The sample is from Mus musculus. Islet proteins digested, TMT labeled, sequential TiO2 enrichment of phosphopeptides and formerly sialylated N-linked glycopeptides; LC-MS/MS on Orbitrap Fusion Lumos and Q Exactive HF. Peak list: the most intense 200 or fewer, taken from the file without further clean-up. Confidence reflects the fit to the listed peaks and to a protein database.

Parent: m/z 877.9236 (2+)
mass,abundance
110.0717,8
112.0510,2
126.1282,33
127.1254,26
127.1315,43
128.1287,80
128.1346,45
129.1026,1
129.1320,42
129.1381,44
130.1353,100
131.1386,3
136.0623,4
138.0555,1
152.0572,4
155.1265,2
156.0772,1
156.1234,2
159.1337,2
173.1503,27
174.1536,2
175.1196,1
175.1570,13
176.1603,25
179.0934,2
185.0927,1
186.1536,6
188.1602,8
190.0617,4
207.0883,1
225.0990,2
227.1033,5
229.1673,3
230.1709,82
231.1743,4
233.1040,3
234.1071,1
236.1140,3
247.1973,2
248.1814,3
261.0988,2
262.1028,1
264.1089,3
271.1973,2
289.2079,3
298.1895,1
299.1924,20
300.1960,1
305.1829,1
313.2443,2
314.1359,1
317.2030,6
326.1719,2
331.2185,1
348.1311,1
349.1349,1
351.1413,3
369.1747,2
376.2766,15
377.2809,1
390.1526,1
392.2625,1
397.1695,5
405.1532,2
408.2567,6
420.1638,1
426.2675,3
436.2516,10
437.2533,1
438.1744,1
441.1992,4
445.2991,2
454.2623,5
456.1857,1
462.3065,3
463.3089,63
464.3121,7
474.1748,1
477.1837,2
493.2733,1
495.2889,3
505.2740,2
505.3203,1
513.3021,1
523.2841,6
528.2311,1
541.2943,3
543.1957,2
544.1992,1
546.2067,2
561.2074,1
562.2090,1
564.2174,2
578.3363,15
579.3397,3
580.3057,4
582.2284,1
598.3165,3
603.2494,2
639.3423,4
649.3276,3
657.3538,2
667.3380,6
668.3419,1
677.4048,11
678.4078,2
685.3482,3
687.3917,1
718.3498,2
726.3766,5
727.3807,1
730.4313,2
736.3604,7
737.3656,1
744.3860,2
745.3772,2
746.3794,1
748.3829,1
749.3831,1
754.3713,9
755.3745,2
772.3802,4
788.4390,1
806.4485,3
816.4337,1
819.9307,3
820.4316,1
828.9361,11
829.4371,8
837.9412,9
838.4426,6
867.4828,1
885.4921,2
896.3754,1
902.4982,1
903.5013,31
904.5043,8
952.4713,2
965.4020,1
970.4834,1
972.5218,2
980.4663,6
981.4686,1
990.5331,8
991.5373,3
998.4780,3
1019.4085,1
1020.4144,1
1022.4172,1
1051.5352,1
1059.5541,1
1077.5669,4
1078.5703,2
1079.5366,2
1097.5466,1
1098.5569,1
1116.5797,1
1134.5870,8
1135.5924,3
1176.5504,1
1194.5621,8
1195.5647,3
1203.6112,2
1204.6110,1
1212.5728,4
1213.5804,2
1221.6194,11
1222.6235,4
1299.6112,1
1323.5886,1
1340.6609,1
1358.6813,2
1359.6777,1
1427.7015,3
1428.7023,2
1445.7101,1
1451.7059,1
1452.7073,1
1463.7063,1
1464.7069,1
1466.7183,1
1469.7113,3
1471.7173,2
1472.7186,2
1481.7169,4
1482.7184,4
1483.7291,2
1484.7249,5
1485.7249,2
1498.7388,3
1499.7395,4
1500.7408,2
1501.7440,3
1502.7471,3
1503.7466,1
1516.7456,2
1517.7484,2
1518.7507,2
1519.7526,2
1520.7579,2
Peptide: [TMT6plex]-S[Phospho]HSGSSPEVDSK[TMT6plex] - 0.90
Mods: a TMT 6/10/11-plex tag on the N-terminus, phosphorylation on S1 and a TMT 6/10/11-plex tag on K12
Elemental formula: C64[13C]8H118N17[15N]2O29P
Intensity explained: 69%
Protein's organism: Mus musculus
Observed mass: 1753.833 Da
Ions assigned:
376.2766: y1
463.3089: y2
578.3363: y3
677.4048: y4
806.4485: y5
903.5013: y6
990.5331: y7
1077.5669: y8
1134.5870: y9
1221.6194: y10
1358.6813: y11
397.1695: b1
445.2991: y2-18
788.4390: y5-18
885.4921: y6-18
972.5218: y7-18
1059.5541: y8-18
1116.5797: y9-18
1203.6112: y10-18
1340.6609: y11-18
436.2516: b2-98
523.2841: b3-98
603.2494: b3-18
580.3057: b4-98
667.3380: b5-98
754.3713: b6-98
980.4663: b8-98
1079.5366: b9-98
1194.5621: b10-98
369.1747: a1
828.9361: p-98(2+)
185.0927: internal SP
207.0883: internal HS-18
225.0990: internal HS
227.1033: internal PE
314.1359: internal SPE
326.1719: internal PEV
441.1992: internal PEVD
528.2311: internal PEVDS
110.0717: Imm-H
230.1709: intact tag
126.1282: reporter
127.1254: reporter
127.1315: reporter
128.1287: reporter
128.1346: reporter
129.1320: reporter
129.1381: reporter
130.1353: reporter
131.1386: reporter
231.1743: intact tag+i
377.2809: y1+i
437.2533: b2-98+i
464.3121: y2+i
579.3397: y3+i
668.3419: b5-98+i
678.4078: y4+i
755.3745: b6-98+i
829.4371: p-98(2+)+i
904.5043: y6+i
981.4686: b8-98+i
991.5373: y7+i
1078.5703: y8+i
1135.5924: y9+i
1195.5647: b10-98+i
1204.6110: y10-18+i
1222.6235: y10+i
1359.6777: y11+i